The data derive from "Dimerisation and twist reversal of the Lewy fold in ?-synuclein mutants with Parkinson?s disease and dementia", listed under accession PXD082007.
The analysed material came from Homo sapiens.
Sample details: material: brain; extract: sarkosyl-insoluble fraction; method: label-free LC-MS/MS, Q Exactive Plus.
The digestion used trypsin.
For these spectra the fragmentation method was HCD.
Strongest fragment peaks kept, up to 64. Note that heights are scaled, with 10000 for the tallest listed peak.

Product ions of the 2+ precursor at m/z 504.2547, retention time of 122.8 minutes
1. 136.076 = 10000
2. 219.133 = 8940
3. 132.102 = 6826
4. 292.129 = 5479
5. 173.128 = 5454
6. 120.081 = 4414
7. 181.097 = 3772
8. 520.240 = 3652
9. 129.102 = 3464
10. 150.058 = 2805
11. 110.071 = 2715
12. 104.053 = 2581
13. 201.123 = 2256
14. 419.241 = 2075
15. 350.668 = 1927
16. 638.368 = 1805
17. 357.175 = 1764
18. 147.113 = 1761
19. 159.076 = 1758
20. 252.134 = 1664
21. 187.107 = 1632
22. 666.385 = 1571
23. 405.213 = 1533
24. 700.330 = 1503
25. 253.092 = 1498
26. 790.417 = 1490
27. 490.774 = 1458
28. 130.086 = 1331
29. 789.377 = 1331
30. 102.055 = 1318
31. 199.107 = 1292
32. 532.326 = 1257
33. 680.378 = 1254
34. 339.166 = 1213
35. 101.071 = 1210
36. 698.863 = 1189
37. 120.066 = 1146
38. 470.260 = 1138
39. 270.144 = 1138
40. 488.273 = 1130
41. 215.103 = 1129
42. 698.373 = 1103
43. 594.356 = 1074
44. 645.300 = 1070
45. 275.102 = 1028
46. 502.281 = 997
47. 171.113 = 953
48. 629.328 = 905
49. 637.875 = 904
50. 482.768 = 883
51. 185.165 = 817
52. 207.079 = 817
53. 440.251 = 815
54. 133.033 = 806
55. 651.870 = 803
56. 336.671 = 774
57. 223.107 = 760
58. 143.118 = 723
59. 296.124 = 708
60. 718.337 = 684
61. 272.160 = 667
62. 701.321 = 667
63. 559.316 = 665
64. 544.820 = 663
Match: YQLDPTASI
Estimated probability: 0.99
Competing matches: nothing close
Molecular formula: C45H70N10O16
Theoretical neutral mass: 1006.4971 Da
Mass error: -2.3 ppm
Bond coverage: 6 of 8
Measured neutral mass: 1006.495 Da
Specificity: one end was not made by the enzyme
Fragment assignments:
ion	m/z
immonium Y	136.076
y2	219.133
y1	132.102
b2	292.129
b4	520.240
y2-H2O	201.123
QLD internal	357.175
PTA-H2O internal	252.134
b3	405.213
b6-H2O	700.330
b7	789.377
immonium Q	101.071
y5-H2O	470.260
PTA internal	270.144
y5	488.273
y7-H2O	698.373
b2-NH3	275.102
b6	718.337
y3-H2O	272.160